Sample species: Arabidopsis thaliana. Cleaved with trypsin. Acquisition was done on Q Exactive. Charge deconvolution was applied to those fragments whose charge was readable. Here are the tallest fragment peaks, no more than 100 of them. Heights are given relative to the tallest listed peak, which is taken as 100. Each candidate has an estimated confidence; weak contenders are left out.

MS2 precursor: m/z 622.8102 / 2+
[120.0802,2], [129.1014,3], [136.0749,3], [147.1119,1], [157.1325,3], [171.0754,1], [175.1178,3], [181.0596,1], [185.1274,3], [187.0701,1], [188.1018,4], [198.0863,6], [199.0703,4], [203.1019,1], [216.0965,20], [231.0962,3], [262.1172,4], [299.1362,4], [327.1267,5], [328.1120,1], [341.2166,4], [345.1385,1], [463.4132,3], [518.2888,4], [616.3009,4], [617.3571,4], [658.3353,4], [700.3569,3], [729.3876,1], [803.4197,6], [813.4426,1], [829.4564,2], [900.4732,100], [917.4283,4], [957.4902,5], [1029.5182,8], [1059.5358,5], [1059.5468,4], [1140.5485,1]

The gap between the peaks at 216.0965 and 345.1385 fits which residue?
Gap of 129.0420 observed, consistent with residue mass 129.0426 for glutamate (E).

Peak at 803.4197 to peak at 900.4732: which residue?
Difference 97.0535, in line with proline (P) (residue mass 97.0528).

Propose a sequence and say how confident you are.
NTEPGEVTLER (99%)

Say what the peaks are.
175.1178 is y1, 518.2888 is y4, 617.3571 is y5, 803.4197 is y7, 900.4732 is y8, 1029.5182 is y9, 216.0965 is b2, 345.1385 is b3, 198.0863 is b2-H2O, 199.0703 is b2-NH3, 327.1267 is b3-H2O, 328.1120 is b3-NH3, 188.1018 is a2, 187.0701 is int(GE), 203.1019 is int(TE-CO), 231.0962 is int(TE)